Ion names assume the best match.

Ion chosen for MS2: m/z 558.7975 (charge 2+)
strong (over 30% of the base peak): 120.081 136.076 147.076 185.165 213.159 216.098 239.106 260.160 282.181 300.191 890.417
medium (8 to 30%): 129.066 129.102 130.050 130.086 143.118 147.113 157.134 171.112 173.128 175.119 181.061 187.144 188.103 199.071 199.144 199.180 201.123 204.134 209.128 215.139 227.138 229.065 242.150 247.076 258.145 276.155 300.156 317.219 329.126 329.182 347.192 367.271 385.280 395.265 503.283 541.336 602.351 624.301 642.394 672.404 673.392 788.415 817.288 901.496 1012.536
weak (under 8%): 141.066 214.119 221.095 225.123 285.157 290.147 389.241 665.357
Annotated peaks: 147.113 y1 +K, 276.155 y2 +E, 389.241 y3 +L, 503.283 y4 +N, 602.351 y5 +V, 673.392 y6 +A, 788.415 y7 +D, 901.496 y8 +L, 216.098 b2 +SQ, 329.182 b3 +L, 129.102 y1-H2O, 130.086 y1-NH3, 258.145 y2-H2O, 1012.536 y9-NH3, 199.071 b2-NH3, 188.103 a2, 285.157 internal AVN, 300.156 internal LDA
First choice: SQLDAVNLEK
Est. probability: 0.99
Mods: none
Elemental formula: C47H81N13O18
Theoretical neutral mass: 1115.5823 Da
Precursor mass error: -1.6 ppm
Intensity explained: 26%
Bonds covered: 8 of 9
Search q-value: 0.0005
Source protein: Serine/threonine-protein kinase SIK2 (SIK2, Q9H0K1)
Measured neutral mass: 1115.580 Da
Residues the ladder does not order: S1-Q2

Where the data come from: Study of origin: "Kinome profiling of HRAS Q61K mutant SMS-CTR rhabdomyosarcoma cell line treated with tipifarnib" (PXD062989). Origin (species): Homo sapiens. Experimental condition: strain: SMS-CTR; material: rhabdomyosarcoma cell line; genotype: HRAS Q61K mutant; extract: multiplexed kinase inhibitor bead enrichment. The peptides result from digestion with trypsin. MS2 spectra: HCD, acquired on Q Exactive HF.